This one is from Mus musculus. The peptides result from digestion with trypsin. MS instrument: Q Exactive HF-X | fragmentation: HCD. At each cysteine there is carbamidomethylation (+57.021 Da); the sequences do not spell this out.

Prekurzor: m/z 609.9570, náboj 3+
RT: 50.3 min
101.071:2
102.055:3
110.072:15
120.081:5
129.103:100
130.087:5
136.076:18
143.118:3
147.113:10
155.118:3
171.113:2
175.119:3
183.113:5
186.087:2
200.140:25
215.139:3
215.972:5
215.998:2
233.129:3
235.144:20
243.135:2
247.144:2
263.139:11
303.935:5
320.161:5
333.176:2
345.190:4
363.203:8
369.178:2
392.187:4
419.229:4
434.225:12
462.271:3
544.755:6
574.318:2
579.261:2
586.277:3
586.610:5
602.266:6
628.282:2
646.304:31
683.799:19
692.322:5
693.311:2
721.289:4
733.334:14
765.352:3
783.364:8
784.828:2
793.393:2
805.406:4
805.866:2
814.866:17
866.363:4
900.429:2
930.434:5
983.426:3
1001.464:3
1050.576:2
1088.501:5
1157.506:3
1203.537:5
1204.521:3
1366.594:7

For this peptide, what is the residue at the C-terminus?
That is lysine (K).

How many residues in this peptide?
16 residues in total.

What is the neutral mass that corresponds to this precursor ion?
A neutral mass of 1826.849 Da follows from (m/z − 1.00728) × 3.

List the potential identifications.
AKYVYDSAFHPDTGEK
Estimated probability: 0.99

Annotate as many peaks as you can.
* 147.11 = y1
* 333.18 = y3
* 434.23 = y4
* 646.30 = y6
* 783.36 = y7
* 392.19 = y7(2+)
* 930.43 = y8
* 1001.46 = y9
* 1088.50 = y10
* 544.76 = y10(2+)
* 1203.54 = y11
* 602.27 = y11(2+)
* 1366.59 = y12
* 683.80 = y12(2+)
* 733.33 = y13(2+)
* 814.87 = y14(2+)
* 586.28 = y15(3+)
* 200.14 = b2
* 363.20 = b3
* 462.27 = b4
* 129.10 = y1-H2O
* 130.09 = y1-NH3
* 765.35 = y7-H2O
* 805.87 = y14-H2O(2+)
* 183.11 = b2-NH3
* 345.19 = b3-H2O
* 235.14 = internal YV-CO
* 263.14 = internal YV
* 102.06 = E immonium
* 110.07 = H immonium
* 120.08 = F immonium
* 136.08 = Y immonium
* 586.61 = y15(3+) isotope